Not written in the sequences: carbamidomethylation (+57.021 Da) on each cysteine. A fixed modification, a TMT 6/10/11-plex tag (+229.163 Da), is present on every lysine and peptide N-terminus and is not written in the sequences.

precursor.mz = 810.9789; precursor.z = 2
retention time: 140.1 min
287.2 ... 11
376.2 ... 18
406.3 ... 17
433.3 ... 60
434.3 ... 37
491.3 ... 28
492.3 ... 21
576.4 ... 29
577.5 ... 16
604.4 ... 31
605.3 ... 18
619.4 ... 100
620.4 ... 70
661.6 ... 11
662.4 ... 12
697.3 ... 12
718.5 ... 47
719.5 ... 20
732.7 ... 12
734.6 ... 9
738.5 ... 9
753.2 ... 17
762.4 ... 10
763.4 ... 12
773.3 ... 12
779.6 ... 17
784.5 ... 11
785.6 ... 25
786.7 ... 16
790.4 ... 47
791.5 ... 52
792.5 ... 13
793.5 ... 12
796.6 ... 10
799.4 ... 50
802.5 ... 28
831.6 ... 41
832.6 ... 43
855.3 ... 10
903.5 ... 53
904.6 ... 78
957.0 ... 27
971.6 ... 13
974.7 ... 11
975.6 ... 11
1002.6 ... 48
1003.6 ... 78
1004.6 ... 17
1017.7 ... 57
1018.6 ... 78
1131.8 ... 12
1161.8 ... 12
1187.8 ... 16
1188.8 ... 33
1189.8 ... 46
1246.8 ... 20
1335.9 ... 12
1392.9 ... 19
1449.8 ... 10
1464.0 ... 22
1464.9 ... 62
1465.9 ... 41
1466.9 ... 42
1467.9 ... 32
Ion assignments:
- 376.2: y(1)
- 433.3: y(2)
- 619.4: y(3)
- 718.5: y(4)
- 831.6: y(5)
- 1017.7: y(7)
- 1187.8: y(9)
- 287.2: b(1)
- 491.3: b(3)
- 604.4: b(4)
- 790.4: b(6)
- 903.5: b(7)
- 1002.6: b(8)
- 1188.8: b(9)
- 406.3: a(2)
- 576.4: a(4)
- 762.4: a(6)
- 719.5: y(4) iso1
Peptide call: GFGIGELVWGK (confidence 99%)
Mods: only the fixed ones; Theoretical neutral mass: 1619.9441 Da; Precursor mass error: -0.5 ppm; Explained intensity: 36%; Backbone bonds with an ion: 9 of 10; Taxon: Homo sapiens; Observed mass: 1619.943 Da; Residues whose order the peaks leave open: G5-E6

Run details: The sample was prepared from Homo sapiens. Sample conditions: strain: SH-SY5Y; material: cell lysate; extract: streptavidin enrichment of probe-labelled proteins. The proteins were cleaved with trypsin. Fragment spectra were generated by CID and measured on Orbitrap Fusion Lumos. Low-resolution MS/MS; allow 0.5 m/z on fragment masses.